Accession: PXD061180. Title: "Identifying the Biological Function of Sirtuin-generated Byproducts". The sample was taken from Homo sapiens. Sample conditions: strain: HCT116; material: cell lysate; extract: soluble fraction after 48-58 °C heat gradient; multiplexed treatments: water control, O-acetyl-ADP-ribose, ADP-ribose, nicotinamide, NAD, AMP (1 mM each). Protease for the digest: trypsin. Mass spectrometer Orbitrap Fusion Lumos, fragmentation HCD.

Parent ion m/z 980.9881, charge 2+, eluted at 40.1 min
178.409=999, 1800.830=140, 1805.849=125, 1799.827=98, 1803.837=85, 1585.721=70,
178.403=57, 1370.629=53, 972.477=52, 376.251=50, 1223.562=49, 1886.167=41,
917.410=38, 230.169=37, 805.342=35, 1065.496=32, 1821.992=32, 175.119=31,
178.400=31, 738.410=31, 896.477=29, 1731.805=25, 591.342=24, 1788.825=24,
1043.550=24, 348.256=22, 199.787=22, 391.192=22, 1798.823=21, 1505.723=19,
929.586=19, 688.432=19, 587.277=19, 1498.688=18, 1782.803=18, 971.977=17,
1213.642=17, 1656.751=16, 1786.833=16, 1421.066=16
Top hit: (tmtpro)-ASQFGTFLGNNESER
Conf.: 99%
Precursor mass error: +0.3 ppm
Backbone bonds with an ion: 10 of 14
Protein: Myotubularin-related protein 9 (MTMR9, Q96QG7)
Termini: one end was not made by the enzyme
Ion assignments: 1585.721 y14 | 1370.629 y12 | 972.477 p-NH3^2 | 376.251 b1 | 1223.562 y11 | 805.342 y7 | 1065.496 y9 | 175.119 y1 | 738.410 b4 | 896.477 b6 | 591.342 b3 | 1043.550 b7 | 348.256 a1 | 391.192 y3 | 1498.688 y13 | 971.977 p-H2O^2 | 1213.642 b9